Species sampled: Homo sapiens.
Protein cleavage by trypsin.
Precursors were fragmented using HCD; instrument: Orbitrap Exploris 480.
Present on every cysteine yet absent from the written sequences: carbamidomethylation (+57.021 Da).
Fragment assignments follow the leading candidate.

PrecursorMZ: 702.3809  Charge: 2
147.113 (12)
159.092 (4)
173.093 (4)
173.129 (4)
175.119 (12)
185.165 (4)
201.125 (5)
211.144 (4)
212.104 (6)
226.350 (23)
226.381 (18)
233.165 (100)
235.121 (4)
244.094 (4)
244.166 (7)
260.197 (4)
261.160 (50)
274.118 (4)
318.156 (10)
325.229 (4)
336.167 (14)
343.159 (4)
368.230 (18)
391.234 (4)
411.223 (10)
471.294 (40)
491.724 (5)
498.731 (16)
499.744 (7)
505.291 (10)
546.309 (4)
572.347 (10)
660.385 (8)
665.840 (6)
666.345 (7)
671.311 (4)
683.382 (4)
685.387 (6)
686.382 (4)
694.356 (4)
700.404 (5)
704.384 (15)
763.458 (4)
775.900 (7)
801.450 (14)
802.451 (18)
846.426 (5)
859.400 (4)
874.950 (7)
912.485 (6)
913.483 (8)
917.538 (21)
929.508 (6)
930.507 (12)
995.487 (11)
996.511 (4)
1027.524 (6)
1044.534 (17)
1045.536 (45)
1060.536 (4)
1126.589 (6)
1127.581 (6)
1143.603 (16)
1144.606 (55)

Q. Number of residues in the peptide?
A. 12 amino acid residues.

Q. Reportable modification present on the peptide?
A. None.

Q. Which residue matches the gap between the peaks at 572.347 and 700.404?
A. The observed gap, 128.057, agrees with the residue mass of glutamine (Q), 128.059.

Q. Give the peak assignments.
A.
y(1): 147.113
y(2): 260.197
y(4): 471.294
y(5): 572.347
y(6): 700.404
y(7): 801.450
y(8): 929.508
y(9): 1044.534
y(10): 1143.603
b(2): 261.160
y(8)-NH3: 912.485
a(2): 233.165

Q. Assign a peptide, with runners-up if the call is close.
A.
1. FIVDQTQTPNLK	almost certain, 99%

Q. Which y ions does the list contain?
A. y1, y2, y4, y5, y6, y7, y8, y9 and y10.

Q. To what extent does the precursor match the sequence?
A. Computed m/z 702.3801, giving +1.2 ppm error.

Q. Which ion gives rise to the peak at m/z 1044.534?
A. At m/z 1044.534: y(9), corresponding to the last 9 residues (DQTQTPNLK), charge 1+.

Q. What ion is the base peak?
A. The signal at m/z 233.165 corresponds to a(2), namely the first 2 residues (FI), charge 1+, minus CO.